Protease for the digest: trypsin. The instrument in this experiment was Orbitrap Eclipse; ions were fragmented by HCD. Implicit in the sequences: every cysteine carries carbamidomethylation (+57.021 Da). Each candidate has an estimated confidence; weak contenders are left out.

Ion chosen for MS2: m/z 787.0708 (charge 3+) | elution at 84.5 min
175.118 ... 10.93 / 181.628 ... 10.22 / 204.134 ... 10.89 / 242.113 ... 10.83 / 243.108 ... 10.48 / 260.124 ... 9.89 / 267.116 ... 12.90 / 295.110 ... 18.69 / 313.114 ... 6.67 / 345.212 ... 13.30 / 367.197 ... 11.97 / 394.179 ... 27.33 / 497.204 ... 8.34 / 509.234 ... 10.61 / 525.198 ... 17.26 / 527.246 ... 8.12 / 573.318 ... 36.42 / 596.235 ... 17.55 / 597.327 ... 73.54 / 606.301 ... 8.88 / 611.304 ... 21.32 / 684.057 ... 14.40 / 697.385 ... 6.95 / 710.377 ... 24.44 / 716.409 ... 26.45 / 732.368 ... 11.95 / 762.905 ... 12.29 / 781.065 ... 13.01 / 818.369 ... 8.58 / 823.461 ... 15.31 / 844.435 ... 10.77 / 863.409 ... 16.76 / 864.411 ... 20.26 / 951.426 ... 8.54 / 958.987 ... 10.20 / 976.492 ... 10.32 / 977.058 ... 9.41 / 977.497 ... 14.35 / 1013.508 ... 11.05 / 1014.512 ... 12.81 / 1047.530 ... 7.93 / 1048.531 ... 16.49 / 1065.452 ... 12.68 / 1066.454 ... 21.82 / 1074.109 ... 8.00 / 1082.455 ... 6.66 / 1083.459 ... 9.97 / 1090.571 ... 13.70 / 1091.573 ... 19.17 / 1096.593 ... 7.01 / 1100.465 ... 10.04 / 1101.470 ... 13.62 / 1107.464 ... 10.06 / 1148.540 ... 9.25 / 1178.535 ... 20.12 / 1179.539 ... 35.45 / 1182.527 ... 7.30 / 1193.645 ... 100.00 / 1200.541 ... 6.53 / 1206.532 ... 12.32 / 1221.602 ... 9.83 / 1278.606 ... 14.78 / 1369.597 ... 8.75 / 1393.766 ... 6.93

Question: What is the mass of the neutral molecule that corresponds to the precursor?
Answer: First m/z − 1.00728, then × 3: 2358.191 Da.

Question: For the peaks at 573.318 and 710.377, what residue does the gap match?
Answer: The peaks are 137.059 apart, matching histidine (H) with residue mass 137.059.

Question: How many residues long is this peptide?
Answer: 21 residues.

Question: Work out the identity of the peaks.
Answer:
175.118 → y1 +R
573.318 → y5
710.377 → y6 +H
823.461 → y7 +I
1096.593 → y10 +SSV
1193.645 → y11 +P
597.327 → y11^2
1393.766 → y13 +SI
697.385 → y13^2
762.905 → y14^2 +M
844.435 → y15^2 +Y
958.987 → y17^2 +TQ
243.108 → b2 +QN
313.114 → b3-NH3
527.246 → b5-NH3
818.369 → b7-NH3
1148.540 → b10-H2O
781.065 → parent-H2O^3

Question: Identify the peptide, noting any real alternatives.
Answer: QNSLTQYMSIPSSVIHPAMVR, 0.99

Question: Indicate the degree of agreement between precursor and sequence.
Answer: By calculation the m/z is 787.0681, which means an error of +3.5 ppm.